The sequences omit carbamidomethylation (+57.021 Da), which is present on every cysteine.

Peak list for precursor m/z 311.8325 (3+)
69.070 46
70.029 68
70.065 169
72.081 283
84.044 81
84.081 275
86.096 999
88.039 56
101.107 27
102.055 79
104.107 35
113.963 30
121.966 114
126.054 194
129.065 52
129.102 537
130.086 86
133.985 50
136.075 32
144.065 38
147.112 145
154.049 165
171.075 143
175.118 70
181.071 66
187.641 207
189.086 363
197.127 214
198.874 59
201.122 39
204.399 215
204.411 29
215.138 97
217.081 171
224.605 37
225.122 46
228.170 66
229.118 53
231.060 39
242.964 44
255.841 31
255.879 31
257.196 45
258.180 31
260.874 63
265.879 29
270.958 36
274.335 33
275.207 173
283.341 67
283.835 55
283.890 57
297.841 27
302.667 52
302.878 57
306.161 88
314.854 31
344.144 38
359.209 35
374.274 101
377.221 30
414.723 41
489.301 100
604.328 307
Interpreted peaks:
y1 +K	147.112
y2 +K	275.207
y3 +V	374.274
y3²⁺	187.641
y4 +N(deam)	489.301
y5 +D	604.328
y5²⁺	302.667
y6²⁺ +I	359.209
b2 +SE	217.081
y1-H2O	129.102
y1-NH3	130.086
y2-H2O	257.196
y2-NH3	258.180
y7-H2O²⁺	414.723
a2	189.086
int. ID-CO	201.122
int. VK	228.170
int. ID	229.118
int. DN(deam)	231.060
int. IDN(deam)	344.144
immonium V	72.081
immonium E-H2O	84.044
immonium K-NH3	84.081
immonium L/I	86.096
immonium D	88.039
immonium K	101.107
immonium E	102.055
Peptide matches:
- SEIDN(deam)VKK	99%
Modifications: deamidation on N5
Molecular formula: C39H68N10O16
Calculated mass: 932.4815 Da
Explained intensity: 63%
Cleavages seen: 6 of 7
Measured neutral mass: 932.476 Da
Residues the ladder does not order: S1-E2

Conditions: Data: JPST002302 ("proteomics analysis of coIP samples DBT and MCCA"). Organism: Mus musculus. Experimental condition: genotype: wild type; treatment: anti-DBT antibody pull-down. Proteolytic enzyme: trypsin. Spectra were recorded on Q Exactive using HCD fragmentation.